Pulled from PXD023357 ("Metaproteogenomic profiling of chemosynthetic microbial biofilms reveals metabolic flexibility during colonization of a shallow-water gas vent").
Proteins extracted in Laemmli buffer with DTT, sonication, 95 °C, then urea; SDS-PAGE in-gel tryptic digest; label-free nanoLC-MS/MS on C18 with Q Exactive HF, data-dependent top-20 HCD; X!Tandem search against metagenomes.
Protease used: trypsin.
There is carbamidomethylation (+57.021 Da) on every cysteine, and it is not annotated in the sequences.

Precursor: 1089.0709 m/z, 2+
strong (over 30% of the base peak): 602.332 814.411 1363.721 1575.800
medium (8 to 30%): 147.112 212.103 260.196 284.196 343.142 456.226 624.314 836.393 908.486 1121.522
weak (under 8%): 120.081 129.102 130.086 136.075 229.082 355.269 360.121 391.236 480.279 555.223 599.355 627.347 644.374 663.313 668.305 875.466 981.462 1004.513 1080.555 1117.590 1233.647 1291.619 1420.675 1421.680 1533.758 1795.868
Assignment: IGLVNFLEGIGIDPDPNMIK, carrying a sodium ion in place of a proton (+21.982 Da) at an undetermined site
P(correct): 90%
Measured neutral mass: 2176.127 Da
Interpreted peaks:
120.081	immonium F
129.102	y1-H2O
130.086	y1-NH3
147.112	y1
212.103	int PN
260.196	y2
284.196	b3
343.142	int PNM
391.236	y3
456.226	int PNMI
480.279	b5-NH3
555.223	int PDPNM
602.332	y5
627.347	b6-NH3
644.374	b6
668.305	int PDPNMI
814.411	y7
1080.555	precursor-NH3++
1121.522	y10
1291.619	y12
1363.721	b13
1420.675	y13
1421.680	y13 iso1
1533.758	y14
1575.800	b15